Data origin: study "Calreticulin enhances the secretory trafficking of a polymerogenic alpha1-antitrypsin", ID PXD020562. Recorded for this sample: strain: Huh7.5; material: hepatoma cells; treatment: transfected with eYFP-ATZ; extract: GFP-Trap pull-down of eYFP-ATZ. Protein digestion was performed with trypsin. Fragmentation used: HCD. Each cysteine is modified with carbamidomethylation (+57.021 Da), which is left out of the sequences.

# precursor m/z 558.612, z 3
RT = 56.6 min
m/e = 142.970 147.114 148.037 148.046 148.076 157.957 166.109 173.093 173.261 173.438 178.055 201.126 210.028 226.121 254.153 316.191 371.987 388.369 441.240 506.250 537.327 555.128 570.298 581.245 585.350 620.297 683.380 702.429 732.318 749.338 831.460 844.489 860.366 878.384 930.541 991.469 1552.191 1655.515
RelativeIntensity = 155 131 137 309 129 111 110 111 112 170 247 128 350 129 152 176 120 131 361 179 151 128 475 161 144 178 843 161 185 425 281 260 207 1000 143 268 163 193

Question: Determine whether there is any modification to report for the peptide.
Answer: The answer is no.

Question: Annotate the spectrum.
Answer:
y(1)	147.11
b(2)-NH3	226.12
PTEL internal	441.24
y(4)	506.25
b(5)	570.30
y(5)	620.30
b(6)	683.38
y(6)-NH3	732.32
y(6)	749.34
y(7)-H2O	860.37
y(7)	878.38
y(8)	991.47

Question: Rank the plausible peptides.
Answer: NKPTELLEENTEEK
Posterior probability: 99%
Alternatives: none close

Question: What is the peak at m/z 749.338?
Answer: The peak at m/z 749.338 comes from y(6), that is, the last 6 residues (ENTEEK), charge 1+.

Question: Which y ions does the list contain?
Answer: y1, y4, y5, y6, y7 and y8.